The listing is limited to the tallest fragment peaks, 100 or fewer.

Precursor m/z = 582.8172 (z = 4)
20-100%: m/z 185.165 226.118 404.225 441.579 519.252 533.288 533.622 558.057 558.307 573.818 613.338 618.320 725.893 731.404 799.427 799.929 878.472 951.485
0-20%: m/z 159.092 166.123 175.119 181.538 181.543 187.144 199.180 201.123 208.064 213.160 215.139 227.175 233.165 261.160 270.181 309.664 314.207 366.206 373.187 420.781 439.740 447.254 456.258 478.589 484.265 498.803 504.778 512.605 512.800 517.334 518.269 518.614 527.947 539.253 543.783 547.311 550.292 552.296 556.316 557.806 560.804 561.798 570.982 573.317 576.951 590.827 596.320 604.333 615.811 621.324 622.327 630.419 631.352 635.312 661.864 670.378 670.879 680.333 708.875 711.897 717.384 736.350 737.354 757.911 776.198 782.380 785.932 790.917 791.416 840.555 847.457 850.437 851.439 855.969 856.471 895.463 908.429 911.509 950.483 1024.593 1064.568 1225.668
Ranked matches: {"WKRPTELLSNPQFIVDGATR": 0.99}
Mods: none | Calculated monoisotopic mass: 2327.2386 Da | Error: +0.5 ppm | Backbone bonds with an ion: 11 of 19 | Protein: Calpain-1 catalytic subunit (CAPN1, P07384) | Location: 85-104 | Organism: Homo sapiens | Precursor neutral mass: 2327.240 Da | Stretches of unproven order: W1-L7, G17-T19
Ions assigned: 175.119 y1 | 404.225 y4 | 519.252 y5 | 618.320 y6 | 309.664 y6(2+) | 731.404 y7 | 366.206 y7(2+) | 878.472 y8 | 439.740 y8(2+) | 552.296 y10(2+) | 911.509 b7 | 456.258 b7(2+) | 1024.593 b8 | 512.800 b8(2+) | 556.316 b9(2+) | 1225.668 b10 | 613.338 b10(2+) | 661.864 b11(2+) | 441.579 b11(3+) | 725.893 b12(2+) | 484.265 b12(3+) | 799.427 b13(2+) | 533.288 b13(3+) | 855.969 b14(2+) | 570.982 b14(3+) | 543.783 y10-NH3(2+) | 447.254 b7-H2O(2+) | 547.311 b9-H2O(2+) | 604.333 b10-H2O(2+) | 717.384 b12-NH3(2+) | 790.917 b13-NH3(2+) | 847.457 b14-NH3(2+) | 185.165 int. IV-CO | 199.180 int. LL-CO | 201.123 int. LS | 213.160 int. IV | 226.118 int. PQ | 227.175 int. LL | 233.165 int. FI-CO | 261.160 int. FI | 314.207 int. LLS | 373.187 int. PQF | 159.092 Imm-W | 533.622 b13(3+) isotope | 791.416 b13-NH3(2+) isotope | 799.929 b13(2+) isotope | 856.471 b14(2+) isotope

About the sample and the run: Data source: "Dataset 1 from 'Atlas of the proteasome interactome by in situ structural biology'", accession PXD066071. Sample source (organism): Homo sapiens. Digest: trypsin. The measurements were made on Orbitrap Eclipse.